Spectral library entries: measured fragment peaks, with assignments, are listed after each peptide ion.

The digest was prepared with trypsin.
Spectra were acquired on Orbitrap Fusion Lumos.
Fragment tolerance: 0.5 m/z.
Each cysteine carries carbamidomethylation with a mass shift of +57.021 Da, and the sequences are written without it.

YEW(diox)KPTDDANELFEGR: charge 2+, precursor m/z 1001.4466
m/z 129.11 intensiteit 789; m/z 136.11 intensiteit 504; m/z 147.12 intensiteit 220; m/z 175.18 intensiteit 362 <y1>; m/z 184.21 intensiteit 700
m/z 202.15 intensiteit 244; m/z 226.24 intensiteit 217; m/z 229.14 intensiteit 400; m/z 232.23 intensiteit 361 <y2>; m/z 256.24 intensiteit 266
m/z 265.12 intensiteit 405 <a2>; m/z 284.25 intensiteit 279; m/z 293.13 intensiteit 605 <b2>; m/z 310.21 intensiteit 378; m/z 312.11 intensiteit 601
m/z 313.28 intensiteit 209; m/z 327.10 intensiteit 249; m/z 328.24 intensiteit 169; m/z 329.20 intensiteit 190; m/z 330.20 intensiteit 378
m/z 347.21 intensiteit 883; m/z 348.21 intensiteit 282; m/z 355.22 intensiteit 478; m/z 361.46 intensiteit 259; m/z 364.30 intensiteit 172
m/z 430.35 intensiteit 317; m/z 458.33 intensiteit 795; m/z 459.31 intensiteit 182; m/z 468.37 intensiteit 185 <y8(2+)>; m/z 476.32 intensiteit 167
m/z 483.28 intensiteit 268 <a3>; m/z 490.22 intensiteit 172 <y4-H2O>; m/z 501.34 intensiteit 213; m/z 508.24 intensiteit 398 <y4>; m/z 511.19 intensiteit 999 <b3>
m/z 512.19 intensiteit 192 <b3 M+1>; m/z 545.40 intensiteit 290; m/z 548.13 intensiteit 170; m/z 572.41 intensiteit 181; m/z 573.52 intensiteit 221
m/z 603.46 intensiteit 222; m/z 621.38 intensiteit 321 <y5>; m/z 639.34 intensiteit 357 <b4>; m/z 732.22 intensiteit 274; m/z 742.34 intensiteit 269
m/z 746.53 intensiteit 283 <y13(2+)>; m/z 751.40 intensiteit 191; m/z 846.83 intensiteit 207; m/z 855.60 intensiteit 191 <y14(2+)>; m/z 864.39 intensiteit 184 <y7>
m/z 898.57 intensiteit 187; m/z 919.93 intensiteit 167 <y15(2+)>; m/z 923.42 intensiteit 238; m/z 935.49 intensiteit 648 <y8>; m/z 937.60 intensiteit 327
m/z 980.37 intensiteit 267; m/z 983.61 intensiteit 282; m/z 989.49 intensiteit 206; m/z 992.46 intensiteit 378 <p-H2O(2+)>; m/z 993.32 intensiteit 244
m/z 1050.46 intensiteit 449 <y9>; m/z 1165.47 intensiteit 168 <y10>; m/z 1363.61 intensiteit 909 <y12>; m/z 1364.68 intensiteit 372 <y12 M+1>
Posterior probability: 90%

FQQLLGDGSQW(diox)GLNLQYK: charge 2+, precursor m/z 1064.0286
m/z 101.15 intensiteit 143; m/z 120.03 intensiteit 539; m/z 129.16 intensiteit 141 <y1-H2O>; m/z 147.09 intensiteit 113 <y1>; m/z 165.13 intensiteit 292
m/z 197.29 intensiteit 76; m/z 214.26 intensiteit 246; m/z 230.17 intensiteit 84; m/z 240.16 intensiteit 98; m/z 242.18 intensiteit 343
m/z 243.14 intensiteit 93; m/z 257.21 intensiteit 213; m/z 259.12 intensiteit 177 <b2-NH3>; m/z 276.20 intensiteit 999 <b2>; m/z 277.18 intensiteit 186
m/z 285.24 intensiteit 88; m/z 292.29 intensiteit 64 <y2-H2O>; m/z 293.22 intensiteit 92 <y2-NH3>; m/z 310.20 intensiteit 305 <y2>; m/z 311.12 intensiteit 116
m/z 338.32 intensiteit 98; m/z 339.27 intensiteit 70; m/z 344.19 intensiteit 79; m/z 353.16 intensiteit 199; m/z 354.27 intensiteit 70
m/z 355.27 intensiteit 245; m/z 356.26 intensiteit 97; m/z 370.25 intensiteit 164; m/z 371.22 intensiteit 70; m/z 387.22 intensiteit 245 <b3-NH3>
m/z 389.32 intensiteit 90; m/z 398.26 intensiteit 98; m/z 404.20 intensiteit 996 <b3>; m/z 405.21 intensiteit 295 <b3 M+1>; m/z 420.30 intensiteit 128 <y3-H2O>
m/z 421.34 intensiteit 152; m/z 438.23 intensiteit 198 <y3>; m/z 439.24 intensiteit 88; m/z 472.35 intensiteit 146; m/z 489.30 intensiteit 116 <a4>
m/z 500.32 intensiteit 111 <b4-NH3>; m/z 501.27 intensiteit 69; m/z 517.29 intensiteit 427 <b4>; m/z 518.40 intensiteit 154 <b4 M+1>; m/z 525.21 intensiteit 70
m/z 551.36 intensiteit 150 <y4>; m/z 552.28 intensiteit 90; m/z 568.31 intensiteit 67; m/z 585.44 intensiteit 97; m/z 602.49 intensiteit 79 <a5>
m/z 613.29 intensiteit 85 <b5-NH3>; m/z 630.41 intensiteit 124 <b5>; m/z 665.45 intensiteit 298 <y5>; m/z 666.42 intensiteit 178; m/z 779.53 intensiteit 80
m/z 835.52 intensiteit 140 <y7>; m/z 836.55 intensiteit 115; m/z 1036.55 intensiteit 78 <y8-NH3>; m/z 1037.59 intensiteit 95; m/z 1053.66 intensiteit 104 <y8>
m/z 1055.65 intensiteit 159; m/z 1325.71 intensiteit 76 <y11>; m/z 1326.64 intensiteit 110; m/z 1498.71 intensiteit 102
Posterior probability: 90%